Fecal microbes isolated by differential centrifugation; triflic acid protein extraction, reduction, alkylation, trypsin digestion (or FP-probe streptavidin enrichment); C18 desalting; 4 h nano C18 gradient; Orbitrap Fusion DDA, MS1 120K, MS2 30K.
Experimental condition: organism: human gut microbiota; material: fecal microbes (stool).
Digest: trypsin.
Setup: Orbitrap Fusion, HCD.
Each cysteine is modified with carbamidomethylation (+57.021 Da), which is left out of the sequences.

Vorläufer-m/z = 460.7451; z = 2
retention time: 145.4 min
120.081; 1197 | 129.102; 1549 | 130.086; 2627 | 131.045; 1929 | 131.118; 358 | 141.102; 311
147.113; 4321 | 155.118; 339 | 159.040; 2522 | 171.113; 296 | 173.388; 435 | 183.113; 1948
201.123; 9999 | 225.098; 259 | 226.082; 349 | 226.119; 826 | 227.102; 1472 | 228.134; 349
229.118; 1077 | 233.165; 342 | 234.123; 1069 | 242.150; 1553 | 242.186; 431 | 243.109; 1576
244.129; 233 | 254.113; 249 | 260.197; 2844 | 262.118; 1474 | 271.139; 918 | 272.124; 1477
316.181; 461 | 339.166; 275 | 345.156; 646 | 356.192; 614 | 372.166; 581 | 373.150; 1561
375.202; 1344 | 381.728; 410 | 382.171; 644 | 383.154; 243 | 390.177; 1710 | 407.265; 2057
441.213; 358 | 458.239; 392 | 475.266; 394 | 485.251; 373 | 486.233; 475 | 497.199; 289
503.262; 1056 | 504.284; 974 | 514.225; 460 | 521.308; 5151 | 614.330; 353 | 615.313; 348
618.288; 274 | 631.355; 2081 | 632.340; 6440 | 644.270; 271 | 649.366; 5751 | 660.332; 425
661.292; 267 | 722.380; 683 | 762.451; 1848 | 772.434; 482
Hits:
  (carb)-DLQNFLK [0.90]
Modified residues: carbamylation on the N-terminus | Molecular formula: C41H65N11O13 | Matched intensity: 66% | Observed mass: 919.476 Da
Identified fragments: 120.081 imm F, 129.102 y_1-H2O, 130.086 y_1-NH3, 131.045 a_1, 147.113 y_1, 159.040 b_1, 234.123 internal-NF-CO, 242.150 internal-LQ, 242.186 y_2-H2O, 243.109 internal-QN, 244.129 a_2, 254.113 b_2-H2O, 260.197 y_2, 262.118 internal-NF, 272.124 b_2, 356.192 internal-LQN, 375.202 internal-NFL, 381.728 y_6++, 382.171 b_3-H2O, 383.154 b_3-NH3, 390.177 internal-QNF, 407.265 y_3, 486.233 a_4, 497.199 b_4-NH3, 503.262 internal-LQNF, 504.284 y_4-NH3, 514.225 b_4, 521.308 y_4, 632.340 y_5-NH3, 644.270 b_5-NH3, 649.366 y_5, 661.292 b_5, 762.451 y_6